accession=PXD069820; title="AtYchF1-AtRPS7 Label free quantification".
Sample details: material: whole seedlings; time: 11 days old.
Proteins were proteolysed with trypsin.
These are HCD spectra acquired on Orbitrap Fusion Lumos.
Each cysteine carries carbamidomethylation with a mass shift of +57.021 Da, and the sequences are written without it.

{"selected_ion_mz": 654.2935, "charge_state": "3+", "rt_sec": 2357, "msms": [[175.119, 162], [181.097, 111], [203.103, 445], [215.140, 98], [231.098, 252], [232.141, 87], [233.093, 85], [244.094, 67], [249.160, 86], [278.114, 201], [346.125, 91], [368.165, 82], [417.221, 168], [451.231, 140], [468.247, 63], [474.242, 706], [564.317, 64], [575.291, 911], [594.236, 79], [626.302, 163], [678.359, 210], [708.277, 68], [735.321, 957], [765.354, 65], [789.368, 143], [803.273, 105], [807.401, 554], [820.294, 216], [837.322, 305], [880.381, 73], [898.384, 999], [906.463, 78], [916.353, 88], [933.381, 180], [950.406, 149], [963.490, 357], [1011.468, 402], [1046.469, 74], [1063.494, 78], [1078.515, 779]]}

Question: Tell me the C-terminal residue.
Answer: R (arginine).

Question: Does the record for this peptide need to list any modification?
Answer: No.

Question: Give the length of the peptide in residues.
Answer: 17 residues long.

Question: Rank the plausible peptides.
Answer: {"YNMNANEILYCTGGQGR": "99%"}

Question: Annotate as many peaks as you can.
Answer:
| m/z | ion |
|---|---|
| 175.119 | y1 |
| 232.141 | y2 |
| 417.221 | y4 |
| 474.242 | y5 |
| 575.291 | y6 |
| 735.321 | y7 |
| 368.165 | y7 2+ |
| 898.384 | y8 |
| 1011.468 | y9 |
| 278.114 | b2 |
| 594.236 | b5 |
| 708.277 | b6 |
| 837.322 | b7 |
| 950.406 | b8 |
| 1063.494 | b9 |
| 880.381 | y8-H2O |
| 820.294 | b7-NH3 |
| 933.381 | b8-NH3 |
| 1046.469 | b9-NH3 |
| 244.094 | internal-NE |
Likely co-fragmented peptide: TEDGVENLFER, charge 2, m/z 654.81; its peaks: b2 231.098, b3 346.125, y3 451.231, y4 564.317, y5 678.359, y6 807.401, y7 906.463, y8 963.490, y9 1078.515